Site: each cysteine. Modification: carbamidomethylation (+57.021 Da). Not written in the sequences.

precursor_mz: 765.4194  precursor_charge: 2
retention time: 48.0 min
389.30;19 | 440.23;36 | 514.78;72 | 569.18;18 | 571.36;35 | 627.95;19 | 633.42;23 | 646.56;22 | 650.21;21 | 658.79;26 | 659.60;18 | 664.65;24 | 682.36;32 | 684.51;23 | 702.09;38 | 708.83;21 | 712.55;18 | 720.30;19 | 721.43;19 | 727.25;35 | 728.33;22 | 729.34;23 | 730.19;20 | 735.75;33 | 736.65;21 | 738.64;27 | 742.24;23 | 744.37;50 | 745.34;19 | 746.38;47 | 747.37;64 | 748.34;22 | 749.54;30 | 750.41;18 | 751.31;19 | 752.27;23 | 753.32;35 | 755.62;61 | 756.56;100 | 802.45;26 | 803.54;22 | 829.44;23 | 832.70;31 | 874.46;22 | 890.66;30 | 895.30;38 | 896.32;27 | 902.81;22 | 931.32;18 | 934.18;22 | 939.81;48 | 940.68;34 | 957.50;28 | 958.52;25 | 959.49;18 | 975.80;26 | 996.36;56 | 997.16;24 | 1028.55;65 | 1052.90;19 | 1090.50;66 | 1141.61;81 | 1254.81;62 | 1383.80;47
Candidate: RPADELFQALLEK (99%)
Molecular formula: C69H112N18O21
Calculated monoisotopic mass: 1528.8249 Da
Mass error: -0.5 ppm
Explained intensity: 34%
From protein: Histidinol-phosphate aminotransferase (hisC, P17731)
Organism: Bacillus subtilis
Precursor neutral mass: 1528.824 Da
Order not shown by the fragments: R1-D4
Peak identities: 389.30 -> y(3)+, 1090.50 -> y(9)+, 440.23 -> b(4)+, 569.18 -> b(5)+, 682.36 -> b(6)+, 829.44 -> b(7)+, 957.50 -> b(8)+, 1028.55 -> b(9)+, 514.78 -> b(9)++, 1141.61 -> b(10)+, 571.36 -> b(10)++, 1254.81 -> b(11)+, 627.95 -> b(11)++, 1383.80 -> b(12)+, 756.56 -> prec-H2O++

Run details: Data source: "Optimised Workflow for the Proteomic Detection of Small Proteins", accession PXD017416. Biological source: Bacillus subtilis subsp. subtilis str. 168. The sample: strain: 168 trp+; material: cells (intracellular proteins); extract: Lys-C digest; method: LTQ Orbitrap Elite, CID. Fragmentation technique: CID. The fragment scans are low resolution (about ±0.5 m/z).